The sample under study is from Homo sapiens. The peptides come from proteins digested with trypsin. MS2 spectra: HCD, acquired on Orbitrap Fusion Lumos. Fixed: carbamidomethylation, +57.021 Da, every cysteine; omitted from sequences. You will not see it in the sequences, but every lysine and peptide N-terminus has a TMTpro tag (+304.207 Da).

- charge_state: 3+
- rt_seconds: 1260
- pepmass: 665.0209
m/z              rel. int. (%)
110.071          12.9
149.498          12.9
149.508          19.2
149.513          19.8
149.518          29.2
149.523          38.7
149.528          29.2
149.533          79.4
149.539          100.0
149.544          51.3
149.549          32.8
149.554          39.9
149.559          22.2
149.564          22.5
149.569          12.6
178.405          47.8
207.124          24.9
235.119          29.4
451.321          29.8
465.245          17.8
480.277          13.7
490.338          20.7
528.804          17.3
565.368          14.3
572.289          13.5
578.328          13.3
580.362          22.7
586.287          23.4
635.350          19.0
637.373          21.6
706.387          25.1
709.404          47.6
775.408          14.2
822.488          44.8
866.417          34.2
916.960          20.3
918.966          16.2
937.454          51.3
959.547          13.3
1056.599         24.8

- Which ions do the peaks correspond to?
  110.071,imm H
451.321,y1
465.245,b1
480.277,y5^2
528.804,y6^2
578.328,b2
580.362,y2
586.287,b8^2
635.350,b3
706.387,b4
709.404,y3
822.488,y4
866.417,b5
937.454,b6
959.547,y5
1056.599,y6

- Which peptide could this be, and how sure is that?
  CLGACAPHLEEK [confident, 99%]

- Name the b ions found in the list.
  b1, b2, b3, b4, b5, b6 and b8.

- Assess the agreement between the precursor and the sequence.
  Using the theoretical m/z of 665.0212, one obtains an error of -0.5 ppm.

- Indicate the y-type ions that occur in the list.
  y1, y2, y3, y4, y5 and y6.